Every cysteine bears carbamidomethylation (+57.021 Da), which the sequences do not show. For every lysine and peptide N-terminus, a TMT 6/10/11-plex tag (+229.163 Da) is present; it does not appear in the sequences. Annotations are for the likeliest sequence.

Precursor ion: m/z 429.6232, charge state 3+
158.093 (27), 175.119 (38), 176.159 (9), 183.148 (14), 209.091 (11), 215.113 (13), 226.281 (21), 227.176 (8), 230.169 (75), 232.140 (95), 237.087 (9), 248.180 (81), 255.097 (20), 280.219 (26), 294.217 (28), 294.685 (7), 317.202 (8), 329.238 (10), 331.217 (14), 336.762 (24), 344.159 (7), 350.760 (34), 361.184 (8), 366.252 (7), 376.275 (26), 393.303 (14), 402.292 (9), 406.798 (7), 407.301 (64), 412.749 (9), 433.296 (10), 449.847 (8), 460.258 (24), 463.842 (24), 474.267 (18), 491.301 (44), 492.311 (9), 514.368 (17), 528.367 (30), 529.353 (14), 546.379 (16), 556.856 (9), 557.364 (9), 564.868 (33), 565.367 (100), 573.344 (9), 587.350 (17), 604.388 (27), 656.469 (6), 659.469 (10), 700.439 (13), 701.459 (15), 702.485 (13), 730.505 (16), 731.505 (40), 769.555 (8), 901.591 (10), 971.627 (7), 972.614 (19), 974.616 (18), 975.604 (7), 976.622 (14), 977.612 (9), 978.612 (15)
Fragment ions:
175.119	y1
232.140	y2
361.184	y3
474.267	y4
587.350	y5
700.439	y6
294.217	b1++
350.760	b2++
407.301	b3++
463.842	b4++
528.367	b5++
158.093	y1-NH3
215.113	y2-NH3
344.159	y3-NH3
230.169	intact tag
Top hit: KLLIEGR (moderate); KILLEGR (very weak)
Observed mass: 1285.848 Da

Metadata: Sample source (organism): Homo sapiens. Experimental condition: strain: SaOS-2; material: osteosarcoma cells; tmt mix: MST4 overexpression and empty vector control, three replicates each. Protein digestion was performed with trypsin. Which instrument and fragmentation? Orbitrap Fusion and HCD.